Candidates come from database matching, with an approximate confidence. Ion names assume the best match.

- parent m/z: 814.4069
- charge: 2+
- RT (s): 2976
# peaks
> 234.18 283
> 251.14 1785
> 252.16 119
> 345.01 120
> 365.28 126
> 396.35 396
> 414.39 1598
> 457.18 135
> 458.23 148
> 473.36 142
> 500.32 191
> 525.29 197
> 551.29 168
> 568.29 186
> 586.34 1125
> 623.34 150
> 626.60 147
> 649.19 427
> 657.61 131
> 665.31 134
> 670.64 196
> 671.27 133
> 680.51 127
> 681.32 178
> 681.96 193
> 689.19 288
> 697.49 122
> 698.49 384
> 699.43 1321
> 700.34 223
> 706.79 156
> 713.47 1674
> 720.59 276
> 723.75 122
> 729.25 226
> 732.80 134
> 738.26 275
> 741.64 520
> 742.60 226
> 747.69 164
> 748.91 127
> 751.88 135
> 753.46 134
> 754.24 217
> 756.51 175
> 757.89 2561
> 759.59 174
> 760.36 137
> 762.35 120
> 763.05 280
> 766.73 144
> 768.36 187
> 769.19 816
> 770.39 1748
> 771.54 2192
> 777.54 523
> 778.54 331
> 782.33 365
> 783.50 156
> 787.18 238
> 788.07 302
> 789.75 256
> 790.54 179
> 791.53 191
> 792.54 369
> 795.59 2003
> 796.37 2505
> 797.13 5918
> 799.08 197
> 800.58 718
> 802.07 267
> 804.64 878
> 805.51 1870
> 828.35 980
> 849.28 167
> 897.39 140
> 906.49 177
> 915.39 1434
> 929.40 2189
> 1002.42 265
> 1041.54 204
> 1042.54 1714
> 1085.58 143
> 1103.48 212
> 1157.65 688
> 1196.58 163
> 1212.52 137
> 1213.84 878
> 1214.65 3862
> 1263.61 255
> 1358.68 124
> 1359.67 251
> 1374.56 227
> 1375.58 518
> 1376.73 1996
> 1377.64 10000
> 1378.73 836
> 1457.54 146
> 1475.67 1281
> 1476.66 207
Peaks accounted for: b2 251.14, b3-H2O 396.35, b3 414.39, b5 586.34, b6 699.43, b6 iso1 700.34, y6 713.47, y13++ 757.89, b7-H2O 782.33, b7-H2O iso1 783.50, b7 800.58, precursor-H2O++ 805.51, y7 828.35, b8 915.39, y8 929.40, b9 1002.42, y9 1042.54, b10 1103.48, y10 1157.65, y11 1214.65, b11 1263.61, y12-H2O 1359.67, b12 1376.73, y12 1377.64, y12 iso1 1378.73, b13 1475.67, b13 iso1 1476.66
Assignment: LHYGDLTDSTC(cam)LVK(+6)
Match confidence: 99%
Elemental formula: C64[13C]6H112N18O24S | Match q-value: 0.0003 | From protein: GDP-mannose 4,6 dehydratase (Gmds, Q8K0C9) | Species: Mus musculus

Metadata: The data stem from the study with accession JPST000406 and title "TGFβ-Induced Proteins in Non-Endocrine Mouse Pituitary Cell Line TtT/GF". organism=Mus musculus. Sample details: strain: TtT/GF; material: cultured cells; silac mix: vehicle (light) and SB431542 TGFβ receptor I inhibitor (heavy); fraction: fraction 7. The digesting enzyme was trypsin. Instrument = LTQ Orbitrap. Fragment masses are of low resolution, good to about 0.5 m/z.